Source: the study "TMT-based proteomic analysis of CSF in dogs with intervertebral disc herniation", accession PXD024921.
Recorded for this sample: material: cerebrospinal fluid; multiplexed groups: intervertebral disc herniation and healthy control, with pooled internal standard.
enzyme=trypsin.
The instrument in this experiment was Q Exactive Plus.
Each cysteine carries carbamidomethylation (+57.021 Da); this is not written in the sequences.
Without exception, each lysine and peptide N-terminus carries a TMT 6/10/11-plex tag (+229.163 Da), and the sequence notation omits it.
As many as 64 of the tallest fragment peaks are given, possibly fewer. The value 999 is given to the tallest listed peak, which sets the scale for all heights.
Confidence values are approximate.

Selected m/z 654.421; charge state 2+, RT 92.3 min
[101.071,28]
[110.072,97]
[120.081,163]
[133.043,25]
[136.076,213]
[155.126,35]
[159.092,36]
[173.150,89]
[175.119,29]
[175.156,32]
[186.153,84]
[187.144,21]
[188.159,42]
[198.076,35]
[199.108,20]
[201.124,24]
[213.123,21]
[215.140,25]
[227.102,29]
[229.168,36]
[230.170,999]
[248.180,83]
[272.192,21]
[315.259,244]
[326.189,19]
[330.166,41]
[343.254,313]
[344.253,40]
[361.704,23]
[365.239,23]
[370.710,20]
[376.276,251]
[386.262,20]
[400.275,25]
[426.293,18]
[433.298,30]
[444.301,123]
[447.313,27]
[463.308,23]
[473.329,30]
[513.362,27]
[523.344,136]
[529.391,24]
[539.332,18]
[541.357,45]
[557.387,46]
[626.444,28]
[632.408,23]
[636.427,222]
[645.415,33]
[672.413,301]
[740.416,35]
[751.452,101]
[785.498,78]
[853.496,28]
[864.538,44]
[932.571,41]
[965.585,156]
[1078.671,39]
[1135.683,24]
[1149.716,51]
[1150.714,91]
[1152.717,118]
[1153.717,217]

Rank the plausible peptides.
ITIDLFK
Chance of being right: 0.99

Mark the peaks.
120.081: imm(F)
187.144: internal TI-CO
215.140: internal TI
230.170: intact tag
315.259: a1
330.166: internal TID
343.254: b1
376.276: y1
426.293: b2-H2O
444.301: b2
523.344: y2
529.391: a3
557.387: b3
636.427: y3
645.415: p-H2O^2+
672.413: b4
751.452: y4
785.498: b5
864.538: y5
932.571: b6
965.585: y6

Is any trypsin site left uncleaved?
No.

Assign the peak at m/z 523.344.
Peak m/z 523.344 -> y2: the last 2 residues (FK), charge 1+.

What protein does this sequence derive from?
Serpin family D member 1 (SERPIND1, A0A8I3PPY1), residues 479 to 485.

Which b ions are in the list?
b1, b2, b3, b4, b5 and b6.